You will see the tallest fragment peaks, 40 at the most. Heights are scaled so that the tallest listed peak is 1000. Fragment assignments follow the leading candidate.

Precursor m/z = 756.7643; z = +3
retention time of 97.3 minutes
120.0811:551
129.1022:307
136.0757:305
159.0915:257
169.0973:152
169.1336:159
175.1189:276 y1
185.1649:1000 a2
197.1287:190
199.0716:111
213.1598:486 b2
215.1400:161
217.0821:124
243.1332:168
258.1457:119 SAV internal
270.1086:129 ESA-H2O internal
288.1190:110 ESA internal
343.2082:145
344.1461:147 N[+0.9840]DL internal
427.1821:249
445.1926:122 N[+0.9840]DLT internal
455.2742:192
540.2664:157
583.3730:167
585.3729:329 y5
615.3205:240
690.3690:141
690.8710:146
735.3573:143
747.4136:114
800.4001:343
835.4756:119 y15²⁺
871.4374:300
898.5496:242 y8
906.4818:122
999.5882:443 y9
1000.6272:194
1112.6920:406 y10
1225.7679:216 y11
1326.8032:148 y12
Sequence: VLESAVN[+0.9840]DLTIITGQKPVLTR
Certainty: very likely, 85%
Competing matches: none of these, long shot, 15%
Calculated monoisotopic mass: 2267.2737 Da | Error: -1.1 ppm | Explained intensity: 46% | Cleavages seen: 9 of 20 | Order not fixed by the main ion series: V1-L2, E3-V6, N7-L9, G14-K16, P17-T20

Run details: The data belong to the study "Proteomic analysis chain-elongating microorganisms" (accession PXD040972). Experimental condition: organism: Clostridium kluyveri-dominated enrichment culture; material: cell pellet; medium: mineral medium. Protein cleavage by trypsin. Instrument and fragmentation method: Q Exactive, HCD.